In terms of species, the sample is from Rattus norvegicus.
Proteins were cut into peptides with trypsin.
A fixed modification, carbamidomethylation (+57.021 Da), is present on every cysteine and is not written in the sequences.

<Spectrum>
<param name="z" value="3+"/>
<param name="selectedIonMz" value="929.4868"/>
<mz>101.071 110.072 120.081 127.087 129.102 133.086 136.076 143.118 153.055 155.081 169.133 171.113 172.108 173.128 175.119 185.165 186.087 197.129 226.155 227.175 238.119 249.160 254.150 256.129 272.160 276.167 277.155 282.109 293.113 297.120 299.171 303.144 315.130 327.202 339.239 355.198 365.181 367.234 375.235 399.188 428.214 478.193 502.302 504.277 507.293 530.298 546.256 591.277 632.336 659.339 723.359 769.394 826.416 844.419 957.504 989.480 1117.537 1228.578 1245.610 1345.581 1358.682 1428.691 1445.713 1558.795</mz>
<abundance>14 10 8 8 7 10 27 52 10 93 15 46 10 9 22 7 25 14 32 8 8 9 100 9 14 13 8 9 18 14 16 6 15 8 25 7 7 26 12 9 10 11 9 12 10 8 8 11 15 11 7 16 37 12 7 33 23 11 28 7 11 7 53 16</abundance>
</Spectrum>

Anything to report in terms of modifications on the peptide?
No modifications to list.

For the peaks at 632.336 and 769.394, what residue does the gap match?
The step is 137.058; histidine (H) has residue mass 137.059 and matches it.

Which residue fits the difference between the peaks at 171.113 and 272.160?
A difference of 101.047 is observed; it matches threonine (T), residue mass 101.048.

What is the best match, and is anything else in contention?
GLTPGVIYEGQLISIQQYGHQEVTR
Match probability: 0.99

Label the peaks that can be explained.
y1 = 175.119; y2 = 276.167; y3 = 375.235; y4 = 504.277; y5 = 632.336; y6 = 769.394; y7 = 826.416; y8 = 989.480; y9 = 1117.537; y11 = 1358.682; y12 = 1445.713; y12++ = 723.359; y13 = 1558.795; b2 = 171.113; b3 = 272.160; y10-NH3 = 1228.578; y12-NH3 = 1428.691; b3-H2O = 254.150; b6-H2O = 507.293; a2 = 143.118; internal PG-CO = 127.087; internal PG = 155.081; internal GQ = 186.087; internal LI = 227.175; internal TPG-H2O = 238.119; internal IY-CO = 249.160; internal TPG = 256.129; internal IY = 277.155; internal YE = 293.113; internal EGQ-H2O = 297.120; internal GQL = 299.171; internal EGQ = 315.130; internal TPGV = 355.198; internal PGVI = 367.234; internal EGQL = 428.214; internal YEGQ = 478.193; internal PGVIY = 530.298; internal PGVIYE = 659.339; imm Q = 101.071; imm H = 110.072; imm Y = 136.076

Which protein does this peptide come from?
Fibronectin (Fn1, P04937), residues 670 to 694; number of other genes with the same peptide: 1.

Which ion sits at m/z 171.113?
The ion b2 accounts for m/z 171.113: the first 2 residues (GL), charge 1+.

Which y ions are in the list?
y1, y2, y3, y4, y5, y6, y7, y8, y9, y11, y12 and y13.

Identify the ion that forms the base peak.
m/z 254.150, ion b3-H2O, the first 3 residues (GLT), charge 1+ after loss of water.